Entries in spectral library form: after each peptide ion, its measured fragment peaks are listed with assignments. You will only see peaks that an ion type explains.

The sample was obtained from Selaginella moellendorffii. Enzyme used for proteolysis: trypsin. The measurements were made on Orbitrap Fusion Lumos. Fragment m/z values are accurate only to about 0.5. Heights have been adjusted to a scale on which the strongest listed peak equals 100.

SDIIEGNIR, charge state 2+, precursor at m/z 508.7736
316.22 31 b3
407.80 25 y7(2+)
429.32 35 b4
430.33 8 b4 iso1
459.38 55 y4
460.36 17 y4 iso1
499.69 67 precursor-H2O(2+)
540.41 7 b5-H2O
558.42 38 b5
559.29 9 b5 iso1
588.40 100 y5
589.39 32 y5 iso1
615.42 5 b6
701.54 96 y6
702.56 35 y6 iso1
814.65 18 y7
815.66 7 y7 iso1
842.56 6 b8
Probability: 99%

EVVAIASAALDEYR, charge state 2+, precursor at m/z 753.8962
467.35 15 y3
494.47 16 b5-H2O
512.41 15 b5
582.38 71 y4
640.00 20 y12(2+)
670.60 25 b7
695.50 50 y5
696.52 24 y5 iso1
723.49 58 b8-H2O
741.60 33 b8
766.57 79 y6
794.59 17 b9-H2O
812.59 65 b9
813.70 16 b9 iso1
837.58 44 y7
838.58 19 y7 iso1
907.70 17 b10-H2O
924.66 73 y8
925.68 100 b10
926.73 38 b10 iso1
995.71 96 y9
996.69 62 y9 iso1
1108.78 28 y10
1109.79 19 y10 iso1
Probability: 99%

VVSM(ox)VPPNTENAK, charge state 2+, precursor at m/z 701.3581
433.33 11 b4
504.42 6 a5
514.46 8 b5-H2O
532.45 33 b5
533.53 5 b5 iso1
602.53 17 y11(2+)
692.72 48 precursor-H2O(2+)
870.61 100 y8
871.56 41 y8 iso1
969.78 8 y9
970.85 6 y9 iso1
Probability: 98%

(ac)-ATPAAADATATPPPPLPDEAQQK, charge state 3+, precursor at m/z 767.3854
659.14 100 y12(2+)
709.74 14 y13(2+)
711.47 2 b8
865.59 8 b10-H2O
866.62 3 b10-H2O iso1
924.37 8 y18(2+)
984.66 14 b11
985.69 5 b11 iso1
1043.93 13 y21(2+)
Probability: 99%

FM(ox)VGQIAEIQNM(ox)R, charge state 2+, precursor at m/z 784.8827
436.32 18 y3
564.36 56 y4
565.37 20 y4 iso1
579.36 38 b5
675.52 18 b6-NH3
677.50 53 y5
692.47 82 b6
693.55 22 b6 iso1
763.54 59 b7
764.39 26 b7 iso1
775.83 53 precursor-H2O(2+)
806.62 50 y6
807.59 18 y6 iso1
877.62 100 y7
878.57 58 y7 iso1
892.68 21 b8
990.68 53 y8
991.67 33 y8 iso1
1005.69 47 b9
1006.78 19 b9 iso1
1133.74 25 b10
1175.87 26 y10
1230.80 19 b11-NH3
1274.95 49 y11
1275.98 31 y11 iso1
Probability: 99%